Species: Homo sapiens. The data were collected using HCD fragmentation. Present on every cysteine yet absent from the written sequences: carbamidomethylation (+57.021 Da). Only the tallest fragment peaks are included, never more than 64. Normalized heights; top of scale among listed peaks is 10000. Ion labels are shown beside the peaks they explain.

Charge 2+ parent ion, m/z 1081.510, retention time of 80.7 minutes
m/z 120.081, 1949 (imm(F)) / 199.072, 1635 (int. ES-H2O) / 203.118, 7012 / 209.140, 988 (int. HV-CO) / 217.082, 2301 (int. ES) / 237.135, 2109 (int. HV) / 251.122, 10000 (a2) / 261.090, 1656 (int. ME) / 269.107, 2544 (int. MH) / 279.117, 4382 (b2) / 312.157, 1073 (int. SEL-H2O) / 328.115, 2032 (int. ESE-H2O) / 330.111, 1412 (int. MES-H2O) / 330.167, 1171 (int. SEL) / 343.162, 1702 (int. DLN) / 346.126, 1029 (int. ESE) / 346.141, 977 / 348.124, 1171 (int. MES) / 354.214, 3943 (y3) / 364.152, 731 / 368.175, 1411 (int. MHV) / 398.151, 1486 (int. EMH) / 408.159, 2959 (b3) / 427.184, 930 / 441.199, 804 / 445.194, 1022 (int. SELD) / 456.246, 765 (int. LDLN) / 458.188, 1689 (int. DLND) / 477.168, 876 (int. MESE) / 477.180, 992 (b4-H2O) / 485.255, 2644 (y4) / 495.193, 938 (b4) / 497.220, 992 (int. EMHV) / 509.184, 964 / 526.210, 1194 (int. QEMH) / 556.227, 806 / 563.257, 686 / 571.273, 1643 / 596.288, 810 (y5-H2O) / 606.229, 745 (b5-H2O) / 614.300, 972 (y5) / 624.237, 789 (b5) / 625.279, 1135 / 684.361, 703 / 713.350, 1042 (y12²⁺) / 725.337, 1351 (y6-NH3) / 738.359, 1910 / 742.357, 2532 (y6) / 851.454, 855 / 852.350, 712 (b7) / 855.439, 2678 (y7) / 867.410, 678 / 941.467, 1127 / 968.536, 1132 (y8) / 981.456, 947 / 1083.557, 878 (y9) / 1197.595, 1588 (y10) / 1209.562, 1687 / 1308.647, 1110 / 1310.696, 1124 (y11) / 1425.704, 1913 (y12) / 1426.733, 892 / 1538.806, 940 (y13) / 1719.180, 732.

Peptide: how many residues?
Its length is 18 residues.

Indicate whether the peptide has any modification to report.
None to report.

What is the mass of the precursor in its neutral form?
A neutral mass of 2161.005 Da follows from (m/z − 1.00728) × 2.

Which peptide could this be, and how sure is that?
FMESELDLNDIIQEMHVV
Certainty: secure
Also possible: none close

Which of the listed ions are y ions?
y3, y4, y5, y6, y7, y8, y9, y10, y11, y12 and y13.

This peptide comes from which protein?
Beta-catenin-like protein 1 (CTNNBL1, Q8WYA6), residues 110 to 127.

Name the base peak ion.
It is a2 at m/z 251.122: the first 2 residues (FM), charge 1+, minus CO.

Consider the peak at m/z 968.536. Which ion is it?
m/z 968.536 corresponds to y8, i.e. the last 8 residues (IIQEMHVV), charge 1+.